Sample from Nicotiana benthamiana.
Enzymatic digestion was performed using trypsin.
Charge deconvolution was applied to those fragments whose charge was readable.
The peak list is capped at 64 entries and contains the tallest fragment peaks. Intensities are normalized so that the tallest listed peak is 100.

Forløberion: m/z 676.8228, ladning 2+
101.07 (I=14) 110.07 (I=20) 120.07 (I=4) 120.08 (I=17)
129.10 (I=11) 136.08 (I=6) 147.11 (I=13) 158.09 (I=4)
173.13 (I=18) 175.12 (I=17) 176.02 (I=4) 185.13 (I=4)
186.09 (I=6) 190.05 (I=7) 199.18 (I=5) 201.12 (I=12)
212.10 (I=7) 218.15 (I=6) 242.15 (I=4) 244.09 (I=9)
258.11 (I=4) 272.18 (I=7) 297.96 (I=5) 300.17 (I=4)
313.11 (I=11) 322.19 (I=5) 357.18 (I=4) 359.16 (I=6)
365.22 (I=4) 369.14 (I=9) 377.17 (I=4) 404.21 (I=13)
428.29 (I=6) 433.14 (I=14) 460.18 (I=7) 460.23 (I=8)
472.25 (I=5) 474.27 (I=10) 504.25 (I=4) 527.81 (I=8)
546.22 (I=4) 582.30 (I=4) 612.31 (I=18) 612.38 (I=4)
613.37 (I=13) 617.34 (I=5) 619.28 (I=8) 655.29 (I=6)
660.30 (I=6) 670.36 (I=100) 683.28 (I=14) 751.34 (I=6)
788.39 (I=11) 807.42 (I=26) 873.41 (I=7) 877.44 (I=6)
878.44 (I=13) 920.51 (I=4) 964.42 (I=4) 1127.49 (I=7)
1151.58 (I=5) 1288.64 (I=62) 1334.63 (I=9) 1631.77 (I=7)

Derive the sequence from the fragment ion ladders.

The precursor, m/z 676.8228 with charge state 2+, has neutral mass 1351.631 Da.

y ladder as read from the C-terminus, with water plus a proton (19.018) as the base:
y1 175.12: +156.10 = R
y ion 460.23: +285.11 = a gap, not read here
y ion 670.36: +210.13 = possibly L/I + P (order not shown)
y ion 807.42: +137.06 = H
y ion 920.51: +113.09 = L/I
Intact peptide (MH+) less the final y ion: 432.13 = a gap, not read here

b ladder from the N-terminus, baseline proton = 1.007:
b1 190.05: +189.04 = M(+15.99) with the terminal +42.01
b3 433.14: +243.09 = possibly D + Q, or E + N, or G + W (order not shown)
b4 546.22: +113.08 = L/I
b5 683.28: +137.06 = H

So far the sequence reads (ac)-M(ox)<243.09>LH<210.13><285.11>R, with masses in place of the unread parts. L is written for L/I.

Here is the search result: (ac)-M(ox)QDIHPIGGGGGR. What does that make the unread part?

243.09 Da is QD, whose residues add up to 243.086.
210.13 Da is PI, whose residues add up to 210.137.
285.11 Da is GGGGG, whose residues add up to 285.107.
Total: 1351.630 Da calculated, 1351.631 Da from the precursor.

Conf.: near certain, 99%
Identified fragments: immonium Q 101.07; immonium H 110.07; y(1)-NH3 158.09; y(1) 175.12; b(1) 190.05; internal QDI 357.18; b(3)-CH4SO 369.14; y(9)^2 404.21; b(3) 433.14; y(6) 460.23; b(4) 546.22; y(12)^2 582.30; b(5)-CH4SO 619.28; a(5) 655.29; y(8) 670.36; b(5) 683.28; y(9) 807.42; y(10) 920.51